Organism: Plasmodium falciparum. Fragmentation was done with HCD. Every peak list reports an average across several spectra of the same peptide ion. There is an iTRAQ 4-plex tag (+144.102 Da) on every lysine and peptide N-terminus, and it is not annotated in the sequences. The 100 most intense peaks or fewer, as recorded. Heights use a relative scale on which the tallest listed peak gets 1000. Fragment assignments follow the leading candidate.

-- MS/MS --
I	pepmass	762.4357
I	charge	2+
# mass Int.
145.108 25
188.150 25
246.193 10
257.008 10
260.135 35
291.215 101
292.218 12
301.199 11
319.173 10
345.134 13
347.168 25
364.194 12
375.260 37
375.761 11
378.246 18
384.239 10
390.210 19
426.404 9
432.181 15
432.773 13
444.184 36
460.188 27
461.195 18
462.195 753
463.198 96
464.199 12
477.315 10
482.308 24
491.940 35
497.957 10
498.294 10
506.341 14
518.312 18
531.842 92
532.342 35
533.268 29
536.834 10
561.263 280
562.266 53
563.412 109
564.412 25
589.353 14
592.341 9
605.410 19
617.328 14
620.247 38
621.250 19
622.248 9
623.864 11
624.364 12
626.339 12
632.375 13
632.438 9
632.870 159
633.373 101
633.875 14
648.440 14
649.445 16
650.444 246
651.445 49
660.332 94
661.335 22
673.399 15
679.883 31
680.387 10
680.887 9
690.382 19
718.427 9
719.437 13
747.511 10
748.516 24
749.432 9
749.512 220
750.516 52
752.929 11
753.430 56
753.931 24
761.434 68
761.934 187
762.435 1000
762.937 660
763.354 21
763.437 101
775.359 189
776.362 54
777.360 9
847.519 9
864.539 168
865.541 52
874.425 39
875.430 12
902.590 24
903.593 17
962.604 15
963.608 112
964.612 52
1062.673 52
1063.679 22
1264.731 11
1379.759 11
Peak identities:
ion	m/z
y1	291.215
y2	563.412
y3	650.444
y4	749.512
y5	864.539
y5^2	432.773
y6	963.608
y6^2	482.308
y7	1062.673
y7^2	531.842
y8^2	589.353
y9	1264.731
y9^2	632.870
b1	260.135
b2	347.168
b3	462.195
b4	561.263
b5	660.332
b6	775.359
b7	874.425
b9^2	617.328
y3-H2O	632.438
y5-NH3	847.519
y9-H2O^2	623.864
y9-NH3^2	624.364
b3-H2O	444.184
a2	319.173
a4	533.268
prec-H2O^2	753.430
prec^2	762.435
intact tag	145.108
y1 M+1	292.218
b3 M+1	463.198
b3 M+2	464.199
y7^2 M+1	532.342
b4 M+1	562.266
y2 M+1	564.412
y9^2 M+1	633.373
y9^2 M+2	633.875
y3 M+1	651.445
b5 M+1	661.335
y4 M+1	750.516
prec-H2O^2 M+1	753.931
prec^2 M+1	762.937
prec^2 M+2	763.437
b6 M+1	776.362
b6 M+2	777.360
y5 M+1	865.541
b7 M+1	875.430
y6 M+1	964.612
y7 M+1	1063.679
Candidates:
1. DSDVVDVSKK (99%)
PTMs: only the fixed ones
Theoretical neutral mass: 1522.8568 Da
Explained intensity: 84%
Backbone bonds with an ion: 9 of 9
Protein match: Multidrug resistance protein 1 (PF3D7_0523000, Q7K6A5)
Order taken from the database: none